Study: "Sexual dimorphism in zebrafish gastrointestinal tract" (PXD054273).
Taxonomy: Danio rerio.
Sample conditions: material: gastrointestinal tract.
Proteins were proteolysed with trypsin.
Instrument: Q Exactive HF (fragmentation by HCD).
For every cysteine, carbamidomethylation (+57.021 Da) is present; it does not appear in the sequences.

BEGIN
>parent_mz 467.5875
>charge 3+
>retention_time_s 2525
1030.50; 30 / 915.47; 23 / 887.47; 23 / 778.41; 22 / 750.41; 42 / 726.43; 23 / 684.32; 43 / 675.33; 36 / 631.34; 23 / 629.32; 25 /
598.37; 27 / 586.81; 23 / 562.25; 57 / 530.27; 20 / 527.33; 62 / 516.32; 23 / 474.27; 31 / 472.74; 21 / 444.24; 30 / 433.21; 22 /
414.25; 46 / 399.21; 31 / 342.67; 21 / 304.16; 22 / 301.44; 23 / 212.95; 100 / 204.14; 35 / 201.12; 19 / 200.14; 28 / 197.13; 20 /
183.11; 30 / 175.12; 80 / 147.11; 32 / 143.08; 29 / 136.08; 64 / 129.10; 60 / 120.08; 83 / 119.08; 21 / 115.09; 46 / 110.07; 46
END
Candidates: {"RTGVLAQLEEER": "confident"}
PTMs: none; Molecular formula: C58H101N19O21; Calculated monoisotopic mass: 1399.7419 Da; Precursor error: -0.9 ppm; Bond coverage: 8 of 11; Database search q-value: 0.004; Order not fixed by the main ion series: R1-V4
Fragment matches: 175.12 is y1 | 304.16 is y2 | 433.21 is y3 | 562.25 is y4 | 675.33 is y5 | 414.25 is b4 | 527.33 is b5 | 598.37 is b6 | 726.43 is b7